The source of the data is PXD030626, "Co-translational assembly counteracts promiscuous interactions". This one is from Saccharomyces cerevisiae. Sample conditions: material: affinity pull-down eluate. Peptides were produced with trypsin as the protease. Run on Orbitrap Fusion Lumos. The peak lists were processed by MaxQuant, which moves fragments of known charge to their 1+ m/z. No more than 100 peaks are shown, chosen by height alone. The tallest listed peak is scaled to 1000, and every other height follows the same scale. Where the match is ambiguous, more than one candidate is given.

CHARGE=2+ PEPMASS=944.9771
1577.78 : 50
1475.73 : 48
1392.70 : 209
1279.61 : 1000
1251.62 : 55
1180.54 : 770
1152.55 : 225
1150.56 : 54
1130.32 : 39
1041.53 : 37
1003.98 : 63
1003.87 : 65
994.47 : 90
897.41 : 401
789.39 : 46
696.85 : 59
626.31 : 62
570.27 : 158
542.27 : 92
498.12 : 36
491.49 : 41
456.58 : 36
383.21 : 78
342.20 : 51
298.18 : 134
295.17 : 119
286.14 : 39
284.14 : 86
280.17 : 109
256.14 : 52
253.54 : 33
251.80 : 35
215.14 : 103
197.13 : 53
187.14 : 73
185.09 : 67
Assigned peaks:
m/z 295.17: y2 +LY
m/z 286.14: b3 +GID
m/z 570.27: b5 +FH
m/z 897.41: b8 +PTE
m/z 994.47: b9 +P
m/z 1180.54: b10 +W
m/z 1279.61: b11 +V
m/z 1392.70: b12 +L
m/z 696.85: b12++
m/z 1475.73: b13-H2O
m/z 542.27: a5
m/z 1152.55: a10
m/z 1251.62: a11
m/z 187.14: internal LT-CO
m/z 197.13: internal LT-H2O
m/z 215.14: internal LT
m/z 256.14: internal PW-CO
m/z 284.14: internal PW
m/z 383.21: internal PWV
Peptide call: GIDFHPTEPWVLTTLY [confident]
Calculated monoisotopic mass: 1887.9407 Da
Intensity explained: 79%
Bond coverage: 8 of 15
Source protein: Coatomer subunit beta' (SEC27, P41811)
Protein positions: 18-33
Taxon: Saccharomyces cerevisiae
Neutral mass: 1887.940 Da
Order taken from the database: G1-D3, F4-H5, P6-E8, L15-Y16